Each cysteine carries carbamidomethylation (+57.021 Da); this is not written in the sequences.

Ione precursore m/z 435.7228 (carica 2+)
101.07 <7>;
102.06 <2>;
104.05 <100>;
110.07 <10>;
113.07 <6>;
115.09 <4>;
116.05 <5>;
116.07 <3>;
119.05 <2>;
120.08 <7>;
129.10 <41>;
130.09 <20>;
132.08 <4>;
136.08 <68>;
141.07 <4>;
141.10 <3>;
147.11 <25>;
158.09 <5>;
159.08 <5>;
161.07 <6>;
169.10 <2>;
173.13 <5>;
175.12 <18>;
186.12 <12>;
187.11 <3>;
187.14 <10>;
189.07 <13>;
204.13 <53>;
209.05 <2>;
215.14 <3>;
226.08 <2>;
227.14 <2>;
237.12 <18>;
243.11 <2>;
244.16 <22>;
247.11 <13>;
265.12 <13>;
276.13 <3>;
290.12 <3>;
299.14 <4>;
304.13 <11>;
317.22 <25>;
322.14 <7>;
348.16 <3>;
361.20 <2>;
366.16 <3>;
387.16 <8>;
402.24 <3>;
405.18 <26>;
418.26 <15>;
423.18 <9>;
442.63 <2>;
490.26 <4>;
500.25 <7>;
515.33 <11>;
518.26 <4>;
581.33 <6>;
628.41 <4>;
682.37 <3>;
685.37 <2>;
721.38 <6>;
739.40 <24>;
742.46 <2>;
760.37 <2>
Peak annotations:
104.05 → immonium M
129.10 → y1-H2O
130.09 → y1-NH3
136.08 → immonium Y
141.07 → internal GT-H2O
147.11 → y1
159.08 → internal GT
161.07 → a2
186.12 → y2-H2O
187.11 → y2-NH3
187.14 → internal TI-CO
189.07 → b2
204.13 → y2
215.14 → internal TI
237.12 → internal TY-CO
247.11 → internal TY-H2O
265.12 → internal TY
290.12 → b3
304.13 → internal GTY-H2O
317.22 → y3
322.14 → internal GTY
348.16 → internal TYT-H2O
361.20 → y7-H2O++
366.16 → internal TYT
418.26 → y4
423.18 → internal GTYT
581.33 → y5
682.37 → y6
721.38 → y7-H2O
739.40 → y7
Assignment: MGTYTIGK (prob. 0.99)
Modifications: none | Chemical formula: C38H63N9O12S | Monoisotopic mass: 869.4317 Da | Precursor error: -0.7 ppm | Bond coverage: 7 of 7 | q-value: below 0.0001 | Protein: Lipocalin-like domain-containing protein (HMPREF9195_00855, A0AA87NSW2) | Observed mass: 869.431 Da | Residues the ladder does not order: none

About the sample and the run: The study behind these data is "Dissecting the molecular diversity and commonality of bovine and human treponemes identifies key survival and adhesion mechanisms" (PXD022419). The sample: material: cell pellet. The proteins were cleaved with trypsin. Instrument: Q Exactive.